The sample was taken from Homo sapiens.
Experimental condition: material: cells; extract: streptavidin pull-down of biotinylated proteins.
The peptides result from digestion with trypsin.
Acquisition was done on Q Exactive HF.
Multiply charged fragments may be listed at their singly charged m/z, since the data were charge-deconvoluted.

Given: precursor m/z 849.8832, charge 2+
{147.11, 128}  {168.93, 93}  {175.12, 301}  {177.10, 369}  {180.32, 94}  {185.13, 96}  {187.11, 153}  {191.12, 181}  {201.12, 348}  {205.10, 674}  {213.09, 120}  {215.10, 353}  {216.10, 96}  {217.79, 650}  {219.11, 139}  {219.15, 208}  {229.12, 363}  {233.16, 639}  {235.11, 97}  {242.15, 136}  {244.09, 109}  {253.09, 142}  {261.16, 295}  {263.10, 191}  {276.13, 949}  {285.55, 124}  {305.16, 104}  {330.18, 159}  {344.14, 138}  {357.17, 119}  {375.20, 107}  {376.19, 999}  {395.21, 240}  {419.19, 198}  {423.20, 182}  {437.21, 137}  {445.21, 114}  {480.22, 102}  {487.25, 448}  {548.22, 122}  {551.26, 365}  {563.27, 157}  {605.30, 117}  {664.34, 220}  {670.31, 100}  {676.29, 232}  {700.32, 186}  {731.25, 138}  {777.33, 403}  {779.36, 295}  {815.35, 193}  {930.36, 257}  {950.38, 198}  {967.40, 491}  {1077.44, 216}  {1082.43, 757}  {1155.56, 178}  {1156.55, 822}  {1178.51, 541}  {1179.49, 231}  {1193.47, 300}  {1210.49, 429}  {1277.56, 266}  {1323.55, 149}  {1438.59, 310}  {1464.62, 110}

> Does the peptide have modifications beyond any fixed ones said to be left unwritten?
Yes. Mods: oxidation to kynurenine on W7.

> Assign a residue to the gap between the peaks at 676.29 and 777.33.
gap=101.04; residue=threonine (T); residue mass=101.05

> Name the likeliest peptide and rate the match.
IFDLQDW(+3.99)TQEDER - very likely

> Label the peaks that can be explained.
{"y1": 175.12, "a2": 233.16, "b2": 261.16, "int. DLQ": 357.17, "b3": 376.19, "y3": 419.19, "y5": 676.29, "y6": 777.33, "y7-NH3": 950.38, "y7": 967.40, "y8": 1082.43, "y9-NH3": 1193.47, "y9": 1210.49, "y11": 1438.59}

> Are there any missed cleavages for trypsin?
Missed cleavages: none.